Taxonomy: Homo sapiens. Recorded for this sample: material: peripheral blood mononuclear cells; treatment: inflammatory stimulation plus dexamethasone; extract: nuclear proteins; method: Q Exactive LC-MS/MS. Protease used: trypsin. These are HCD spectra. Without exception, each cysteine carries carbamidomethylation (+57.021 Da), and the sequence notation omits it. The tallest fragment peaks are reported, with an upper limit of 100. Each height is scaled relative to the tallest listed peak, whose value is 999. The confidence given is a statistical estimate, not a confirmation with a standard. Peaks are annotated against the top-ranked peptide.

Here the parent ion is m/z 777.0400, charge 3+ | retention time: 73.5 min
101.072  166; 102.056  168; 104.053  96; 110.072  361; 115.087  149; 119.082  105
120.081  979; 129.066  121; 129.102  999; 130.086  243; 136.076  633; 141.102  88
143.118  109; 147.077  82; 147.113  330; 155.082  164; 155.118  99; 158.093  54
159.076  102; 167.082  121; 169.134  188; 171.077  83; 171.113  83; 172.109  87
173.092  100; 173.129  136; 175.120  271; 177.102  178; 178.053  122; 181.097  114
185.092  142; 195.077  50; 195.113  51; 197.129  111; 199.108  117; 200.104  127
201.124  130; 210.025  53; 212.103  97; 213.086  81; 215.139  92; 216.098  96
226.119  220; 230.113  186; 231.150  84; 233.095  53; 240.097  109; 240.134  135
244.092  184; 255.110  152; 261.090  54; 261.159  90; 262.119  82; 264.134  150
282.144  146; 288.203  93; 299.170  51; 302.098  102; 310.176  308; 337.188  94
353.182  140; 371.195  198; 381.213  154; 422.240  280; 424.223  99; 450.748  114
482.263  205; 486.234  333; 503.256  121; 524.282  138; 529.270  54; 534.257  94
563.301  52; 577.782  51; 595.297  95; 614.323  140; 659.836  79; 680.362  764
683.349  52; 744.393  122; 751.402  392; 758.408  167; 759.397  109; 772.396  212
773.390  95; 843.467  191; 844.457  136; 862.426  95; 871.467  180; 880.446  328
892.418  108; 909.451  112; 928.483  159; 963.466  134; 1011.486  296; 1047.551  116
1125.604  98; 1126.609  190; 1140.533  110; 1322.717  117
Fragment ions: {"y1": 147.113, "y2": 310.176, "y3": 381.213, "y4": 482.263, "y6": 680.362, "y7": 751.402, "y8": 880.446, "y9": 1011.486, "y10": 1140.533, "b4": 486.234, "b5": 614.323, "b7": 772.396, "b8": 871.467, "b9": 928.483, "b11++": 595.297, "y1-H2O": 129.102, "y1-NH3": 130.086, "y2-NH3++": 147.077, "y8-H2O": 862.426, "b2-NH3": 255.110, "b3-H2O++": 177.102, "b6-H2O": 683.349, "b10-H2O++": 529.270, "a8": 843.467, "int(APTT)": 371.195, "int(PTTAY)": 534.257, "immonium E": 102.056, "immonium M": 104.053, "immonium F": 120.081, "immonium Y": 136.076}
Leading candidate: DRVDKSAVGFNEMEAPTTAYK [near certain]
Modifications: none
Monoisotopic mass: 2328.1056 Da
Intensity explained: 50%
Protein's organism: Homo sapiens
Residues the ladder does not order: D1-D4, S6-A7, F10-N11, P16-T17